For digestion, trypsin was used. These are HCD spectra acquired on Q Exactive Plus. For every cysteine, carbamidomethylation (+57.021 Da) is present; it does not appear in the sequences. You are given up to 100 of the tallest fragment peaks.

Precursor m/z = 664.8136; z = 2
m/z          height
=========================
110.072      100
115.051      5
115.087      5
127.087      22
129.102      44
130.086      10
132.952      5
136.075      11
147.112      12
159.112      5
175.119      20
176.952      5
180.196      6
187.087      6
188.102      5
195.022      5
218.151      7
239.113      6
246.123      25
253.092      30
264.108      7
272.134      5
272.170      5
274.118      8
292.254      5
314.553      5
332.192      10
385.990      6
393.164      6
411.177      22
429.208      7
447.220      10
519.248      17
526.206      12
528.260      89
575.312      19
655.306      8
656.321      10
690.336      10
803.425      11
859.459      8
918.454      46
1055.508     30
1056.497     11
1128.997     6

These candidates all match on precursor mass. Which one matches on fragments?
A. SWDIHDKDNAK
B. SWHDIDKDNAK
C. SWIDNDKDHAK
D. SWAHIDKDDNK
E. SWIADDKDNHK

Result: B, SWHDIDKDNAK. Matched b and y ions stand at 9 for A, 13 for B, 5 for C, 4 for D and 4 for E.

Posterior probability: 99%
What each peak is: 147.112 [y1+], 218.151 [y2+], 332.192 [y3+], 447.220 [y4+], 575.312 [y5+], 690.336 [y6+], 803.425 [y7+], 918.454 [y8+], 1055.508 [y9+], 528.260 [y9++], 274.118 [b2+], 411.177 [b3+], 526.206 [b4+], 129.102 [y1-H2O+], 130.086 [y1-NH3+], 429.208 [y4-H2O+], 519.248 [y9-H2O++], 393.164 [b3-H2O+], 246.123 [a2+], 253.092 [HD internal], 110.072 [immonium H]